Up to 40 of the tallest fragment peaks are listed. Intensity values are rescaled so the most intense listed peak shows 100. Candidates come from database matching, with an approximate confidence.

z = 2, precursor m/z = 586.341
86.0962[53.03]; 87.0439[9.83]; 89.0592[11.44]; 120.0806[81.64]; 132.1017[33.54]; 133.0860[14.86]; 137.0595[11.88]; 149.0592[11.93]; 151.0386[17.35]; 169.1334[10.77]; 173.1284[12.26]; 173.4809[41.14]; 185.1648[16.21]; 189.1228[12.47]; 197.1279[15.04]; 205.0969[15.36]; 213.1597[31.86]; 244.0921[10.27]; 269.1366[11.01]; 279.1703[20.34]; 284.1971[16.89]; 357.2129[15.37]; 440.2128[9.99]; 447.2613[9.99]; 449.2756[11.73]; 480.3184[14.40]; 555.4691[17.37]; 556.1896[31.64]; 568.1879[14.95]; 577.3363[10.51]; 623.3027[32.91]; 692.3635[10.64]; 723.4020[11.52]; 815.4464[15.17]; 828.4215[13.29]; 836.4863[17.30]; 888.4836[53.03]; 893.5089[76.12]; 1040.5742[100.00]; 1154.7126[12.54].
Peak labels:
y1 132.1017
y2 279.1703
y4 449.2756
y5 577.3363
y6 692.3635
y8 888.4836
b2 213.1597
b3 284.1971
b5 480.3184
b7 723.4020
b8 836.4863
b9 893.5089
b10 1040.5742
a2 185.1648
internal PV-CO 169.1334
internal PV 197.1279
internal GF 205.0969
internal DQ 244.0921
internal PVDQ 440.2128
imm. L/I 86.0962
imm. F 120.0806
Proposed peptides:
- VLAPVDQLGFL	0.99
Modifications: none
Chemical formula: C56H90N12O15
Bonds covered: 8 of 10
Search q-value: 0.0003
Source protein: Adenosine 5'-monophosphoramidase HINT3 (HINT3, Q9NQE9)
Observed mass: 1170.667 Da
Stretches of unproven order: V1-L2, P4-V5

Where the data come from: Organism(s): Homo sapiens. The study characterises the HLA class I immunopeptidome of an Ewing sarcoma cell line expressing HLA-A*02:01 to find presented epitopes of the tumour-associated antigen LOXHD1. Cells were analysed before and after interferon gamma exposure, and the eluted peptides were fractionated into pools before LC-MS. The samples were not digested with a protease. Instrument: Orbitrap Fusion.